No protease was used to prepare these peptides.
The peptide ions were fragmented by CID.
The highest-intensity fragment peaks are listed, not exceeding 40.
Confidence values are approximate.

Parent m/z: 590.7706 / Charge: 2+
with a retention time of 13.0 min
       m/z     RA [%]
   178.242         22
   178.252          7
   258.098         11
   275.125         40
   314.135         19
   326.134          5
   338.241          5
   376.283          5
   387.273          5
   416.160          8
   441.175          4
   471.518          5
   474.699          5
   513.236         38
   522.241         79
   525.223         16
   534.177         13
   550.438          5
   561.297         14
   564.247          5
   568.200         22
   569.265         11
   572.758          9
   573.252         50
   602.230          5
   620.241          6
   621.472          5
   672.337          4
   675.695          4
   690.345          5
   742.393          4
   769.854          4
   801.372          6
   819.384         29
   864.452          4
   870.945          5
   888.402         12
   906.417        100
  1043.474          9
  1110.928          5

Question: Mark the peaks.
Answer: 561.30 -> y5 | 690.35 -> y6 | 819.38 -> y7 | 906.42 -> y8 | 1043.47 -> y9 | 522.24 -> y9^2 | 275.13 -> b2 | 620.24 -> b5 | 474.70 -> b8^2 | 525.22 -> b9^2 | 672.34 -> y6-H2O | 801.37 -> y7-H2O | 888.40 -> y8-H2O | 513.24 -> y9-H2O^2 | 602.23 -> b5-H2O

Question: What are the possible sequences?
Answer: HHSEEGRDTL - 0.99

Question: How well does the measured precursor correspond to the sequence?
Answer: Since the calculated m/z is 590.7707, the error works out to -0.2 ppm.